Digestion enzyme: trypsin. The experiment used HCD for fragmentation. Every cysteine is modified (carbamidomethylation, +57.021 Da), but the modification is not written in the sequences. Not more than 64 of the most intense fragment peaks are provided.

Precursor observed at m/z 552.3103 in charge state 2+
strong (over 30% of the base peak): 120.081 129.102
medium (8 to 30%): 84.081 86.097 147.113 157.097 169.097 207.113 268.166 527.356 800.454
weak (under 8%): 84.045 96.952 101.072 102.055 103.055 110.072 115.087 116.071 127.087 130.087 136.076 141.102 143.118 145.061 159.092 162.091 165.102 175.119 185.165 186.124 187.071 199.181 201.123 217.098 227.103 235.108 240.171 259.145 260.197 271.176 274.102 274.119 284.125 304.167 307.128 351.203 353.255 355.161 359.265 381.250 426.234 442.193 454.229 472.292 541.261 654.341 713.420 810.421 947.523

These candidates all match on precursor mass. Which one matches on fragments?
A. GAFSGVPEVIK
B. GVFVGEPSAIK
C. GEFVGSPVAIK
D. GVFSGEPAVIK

The answer is D, GVFSGEPAVIK. Ion matches (b and y): 3 for A, 6 for B, 4 for C and 9 for D.

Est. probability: 99%
Fragment assignments: 147.113 -> y1+, 260.197 -> y2+, 359.265 -> y3+, 527.356 -> y5+, 713.420 -> y7+, 800.454 -> y8+, 947.523 -> y9+, 157.097 -> b2+, 304.167 -> b3+, 130.087 -> y1-NH3+, 129.102 -> a2+, 141.102 -> int(PA-CO), 145.061 -> int(SG), 169.097 -> int(PA), 187.071 -> int(GE), 207.113 -> int(FS-CO), 217.098 -> int(FS-H2O), 227.103 -> int(EP), 235.108 -> int(FS), 268.166 -> int(PAV), 274.102 -> int(SGE), 284.125 -> int(GEP), 355.161 -> int(GEPA), 381.250 -> int(PAVI), 84.045 -> immonium E-H2O, 84.081 -> immonium K-NH3, 86.097 -> immonium L/I, 102.055 -> immonium E, 120.081 -> immonium F